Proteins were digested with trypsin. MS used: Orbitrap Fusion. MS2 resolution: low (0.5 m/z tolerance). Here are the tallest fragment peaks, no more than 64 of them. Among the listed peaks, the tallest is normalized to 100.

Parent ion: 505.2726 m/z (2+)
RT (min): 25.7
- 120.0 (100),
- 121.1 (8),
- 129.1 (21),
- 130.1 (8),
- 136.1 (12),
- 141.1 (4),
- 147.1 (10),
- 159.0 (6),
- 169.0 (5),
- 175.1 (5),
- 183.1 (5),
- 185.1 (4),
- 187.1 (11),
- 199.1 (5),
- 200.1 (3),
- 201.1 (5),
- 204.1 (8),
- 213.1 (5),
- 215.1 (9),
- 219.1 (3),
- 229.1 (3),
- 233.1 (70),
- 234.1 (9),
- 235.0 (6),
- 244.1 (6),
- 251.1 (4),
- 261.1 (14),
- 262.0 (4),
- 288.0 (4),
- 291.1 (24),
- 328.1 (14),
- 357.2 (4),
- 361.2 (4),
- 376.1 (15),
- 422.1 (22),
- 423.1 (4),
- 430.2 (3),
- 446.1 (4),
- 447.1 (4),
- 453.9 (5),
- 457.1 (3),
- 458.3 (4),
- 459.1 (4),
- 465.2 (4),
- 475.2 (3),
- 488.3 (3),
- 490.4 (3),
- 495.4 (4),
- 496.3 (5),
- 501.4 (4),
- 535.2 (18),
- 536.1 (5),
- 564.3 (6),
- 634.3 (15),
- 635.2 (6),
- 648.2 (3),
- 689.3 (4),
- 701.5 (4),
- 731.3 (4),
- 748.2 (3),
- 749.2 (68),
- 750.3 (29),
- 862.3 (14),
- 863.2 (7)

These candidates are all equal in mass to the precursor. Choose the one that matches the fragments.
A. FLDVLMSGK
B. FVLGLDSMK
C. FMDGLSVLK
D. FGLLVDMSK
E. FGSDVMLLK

The answer is A. b and y ions matched to peaks: 11 for A, 3 for B, 7 for C, 4 for D and 4 for E.

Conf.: very high, 99%
Annotation: 147.1: y_1, 204.1: y_2, 291.1: y_3, 422.1: y_4, 535.2: y_5, 634.3: y_6, 749.2: y_7, 862.3: y_8, 261.1: b_2, 376.1: b_3, 475.2: b_4, 129.1: y_1-H2O, 187.1: y_2-NH3, 731.3: y_7-H2O, 457.1: b_4-H2O, 233.1: a_2, 423.1: y_4 isotope, 536.1: y_5 isotope, 635.2: y_6 isotope, 750.3: y_7 isotope